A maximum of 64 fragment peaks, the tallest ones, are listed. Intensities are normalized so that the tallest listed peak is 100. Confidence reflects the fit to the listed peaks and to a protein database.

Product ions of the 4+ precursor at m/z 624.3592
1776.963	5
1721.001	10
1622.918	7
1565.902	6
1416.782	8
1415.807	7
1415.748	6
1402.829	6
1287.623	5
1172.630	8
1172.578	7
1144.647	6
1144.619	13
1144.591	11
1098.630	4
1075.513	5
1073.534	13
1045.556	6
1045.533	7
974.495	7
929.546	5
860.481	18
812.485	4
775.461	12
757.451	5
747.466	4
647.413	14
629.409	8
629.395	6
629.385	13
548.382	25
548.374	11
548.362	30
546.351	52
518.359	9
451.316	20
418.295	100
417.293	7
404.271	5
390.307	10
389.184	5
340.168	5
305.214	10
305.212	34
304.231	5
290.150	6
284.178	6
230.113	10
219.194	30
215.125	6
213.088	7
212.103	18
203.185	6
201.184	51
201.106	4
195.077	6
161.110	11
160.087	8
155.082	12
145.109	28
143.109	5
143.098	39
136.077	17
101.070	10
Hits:
* (itraq8)-IQTQPGYANTLREAVPK(itraq8) (confidence 99%)
Precursor mass error: -3.5 ppm
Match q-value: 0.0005
Protein match: Solute carrier family 25 member 3 (Slc25a3, Q8VEM8)
Species: Mus musculus
Observed mass: 2493.408 Da
Labelled peaks: 451.316 [y1] | 548.374 [y2] | 1402.829 [y10] | 1565.902 [y11] | 1622.918 [y12] | 860.481 [y13++] | 418.295 [b1] | 546.351 [b2] | 647.413 [b3] | 775.461 [b4] | 929.546 [b6] | 1776.963 [b13] | 629.395 [b3-H2O] | 757.451 [b4-H2O] | 390.307 [a1] | 518.359 [a2] | 747.466 [a4] | 389.184 [int PGYA] | 101.070 [immonium Q] | 136.077 [immonium Y] | 305.212 [tag ion]

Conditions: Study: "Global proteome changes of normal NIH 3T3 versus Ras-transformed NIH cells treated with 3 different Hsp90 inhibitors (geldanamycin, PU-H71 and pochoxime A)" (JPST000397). Source species: Mus musculus. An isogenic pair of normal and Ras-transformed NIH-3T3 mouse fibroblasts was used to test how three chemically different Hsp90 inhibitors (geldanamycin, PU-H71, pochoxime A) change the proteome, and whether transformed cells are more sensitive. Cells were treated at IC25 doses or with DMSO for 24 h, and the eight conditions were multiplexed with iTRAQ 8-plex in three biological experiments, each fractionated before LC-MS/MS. Digestion: trypsin. Data acquired on TripleTOF 5600.